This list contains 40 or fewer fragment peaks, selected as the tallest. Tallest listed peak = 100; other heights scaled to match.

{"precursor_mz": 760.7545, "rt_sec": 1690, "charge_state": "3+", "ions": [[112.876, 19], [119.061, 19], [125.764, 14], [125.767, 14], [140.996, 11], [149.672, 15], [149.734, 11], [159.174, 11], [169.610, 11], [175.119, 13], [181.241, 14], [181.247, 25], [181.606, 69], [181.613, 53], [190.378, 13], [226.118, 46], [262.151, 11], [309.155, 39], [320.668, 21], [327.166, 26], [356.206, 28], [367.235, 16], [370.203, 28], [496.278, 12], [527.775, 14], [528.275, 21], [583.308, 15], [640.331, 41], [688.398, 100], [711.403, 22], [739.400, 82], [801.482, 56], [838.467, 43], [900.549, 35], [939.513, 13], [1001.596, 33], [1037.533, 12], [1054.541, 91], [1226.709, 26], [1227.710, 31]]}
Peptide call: (+229.16)-HESGVVTDPQTVLPTTTLR [99%]
Calculated monoisotopic mass: 2279.2324 Da | Intensity explained: 68% | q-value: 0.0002 | Organism: Escherichia coli | Neutral mass: 2279.242 Da | Order not fixed by the main ion series: P9-Q10, P14-L18
Peak assignments:
* 688.40 = y6
* 1054.54 = b8
* 739.40 = b5
* 801.48 = y7
* 226.12 = internal PQ
* 838.47 = b6
* 640.33 = b4
* 309.16 = internal PQT-H2O
* 900.55 = y8
* 1001.60 = y9
* 1227.71 = y11 isotope
* 370.20 = b5++
* 327.17 = internal PQT
* 1226.71 = y11
* 711.40 = a5
* 320.67 = b4++
* 367.24 = b1
* 583.31 = b3
* 527.78 = b8++
* 175.12 = y1
* 939.51 = b7
* 496.28 = b2

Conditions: The analysed material came from Escherichia coli. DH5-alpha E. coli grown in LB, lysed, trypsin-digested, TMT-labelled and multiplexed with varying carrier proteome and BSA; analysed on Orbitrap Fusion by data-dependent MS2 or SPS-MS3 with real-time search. Peptides were produced with trypsin as the protease. Instrument used: Orbitrap Fusion. Fragmentation used: HCD.